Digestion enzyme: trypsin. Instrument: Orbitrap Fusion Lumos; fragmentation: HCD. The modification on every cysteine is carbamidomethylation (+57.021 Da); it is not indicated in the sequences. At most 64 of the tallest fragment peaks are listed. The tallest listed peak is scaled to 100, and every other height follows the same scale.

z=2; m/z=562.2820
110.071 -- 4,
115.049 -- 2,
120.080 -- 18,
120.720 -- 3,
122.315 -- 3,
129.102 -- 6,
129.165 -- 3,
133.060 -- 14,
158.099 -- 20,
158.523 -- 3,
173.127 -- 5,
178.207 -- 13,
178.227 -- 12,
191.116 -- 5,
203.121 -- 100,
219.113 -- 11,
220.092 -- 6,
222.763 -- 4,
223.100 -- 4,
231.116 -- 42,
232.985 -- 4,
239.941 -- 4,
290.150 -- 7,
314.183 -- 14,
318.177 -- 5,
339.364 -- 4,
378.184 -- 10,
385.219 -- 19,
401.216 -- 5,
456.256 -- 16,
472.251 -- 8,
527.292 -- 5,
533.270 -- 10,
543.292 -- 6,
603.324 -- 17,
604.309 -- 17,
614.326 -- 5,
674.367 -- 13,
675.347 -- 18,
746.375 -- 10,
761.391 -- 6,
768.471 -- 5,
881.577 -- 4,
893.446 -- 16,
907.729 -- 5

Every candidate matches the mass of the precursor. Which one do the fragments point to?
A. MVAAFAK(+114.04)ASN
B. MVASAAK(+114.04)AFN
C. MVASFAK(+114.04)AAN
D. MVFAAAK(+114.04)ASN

(D)

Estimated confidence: 0.99
Assignments: 115.049 (y1-18), 120.080 (F immonium), 133.060 (y1), 191.116 (internal FA-28), 203.121 (a2), 219.113 (internal FA), 220.092 (y2), 231.116 (b2), 290.150 (internal FAA), 314.183 (internal AK(+114.04)), 378.184 (b3), 385.219 (internal AAK(+114.04)), 401.216 (internal K(+114.04)AS), 456.256 (internal AAAK(+114.04)), 472.251 (internal AK(+114.04)AS), 533.270 (y4), 604.309 (y5), 675.347 (y6), 746.375 (y7), 893.446 (y8)